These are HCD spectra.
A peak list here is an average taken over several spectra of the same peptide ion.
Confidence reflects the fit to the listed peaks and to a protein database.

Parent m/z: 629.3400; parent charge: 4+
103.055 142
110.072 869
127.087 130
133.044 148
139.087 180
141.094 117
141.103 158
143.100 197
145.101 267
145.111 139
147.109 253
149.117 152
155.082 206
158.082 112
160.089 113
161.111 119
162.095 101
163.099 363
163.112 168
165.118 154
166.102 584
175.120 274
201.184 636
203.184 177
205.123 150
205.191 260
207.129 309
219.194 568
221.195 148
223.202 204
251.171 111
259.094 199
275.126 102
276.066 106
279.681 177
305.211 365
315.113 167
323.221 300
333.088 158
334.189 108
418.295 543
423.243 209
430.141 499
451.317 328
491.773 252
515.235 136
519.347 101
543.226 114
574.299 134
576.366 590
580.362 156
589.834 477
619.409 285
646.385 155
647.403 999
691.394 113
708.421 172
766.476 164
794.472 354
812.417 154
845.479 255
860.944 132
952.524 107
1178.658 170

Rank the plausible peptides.
[iTRAQ8plex]-ITGAFPGC[Carbamidomethyl]DIPVHHQEK[iTRAQ8plex]
Confidence: confident

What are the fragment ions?
451.32 -> y1, 580.36 -> y2, 708.42 -> y3, 845.48 -> y4, 423.24 -> y4(2+), 491.77 -> y5(2+), 1178.66 -> y7, 589.83 -> y7(2+), 812.42 -> y11(2+), 860.94 -> y12(2+), 574.30 -> y12(3+), 418.30 -> b1, 519.35 -> b2, 576.37 -> b3, 647.40 -> b4, 794.47 -> b5, 691.39 -> y3-NH3, 619.41 -> a4, 766.48 -> a5, 315.11 -> PGC[Carbamidomethyl] internal, 333.09 -> GC[Carbamidomethyl]D internal, 334.19 -> PVH internal, 430.14 -> PGC[Carbamidomethyl]D internal, 543.23 -> PGC[Carbamidomethyl]DI internal, 110.07 -> imm(H), 133.04 -> imm(C(cam)), 305.21 -> intact tag

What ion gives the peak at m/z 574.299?
mz=574.299; ion=y12(3+); description=the last 12 residues (PGCDIPVHHQEK), charge 3+

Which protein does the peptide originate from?
Glucose-1-phosphatase (agp, P19926), residues 125 to 141.

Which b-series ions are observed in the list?
b1, b2, b3, b4 and b5.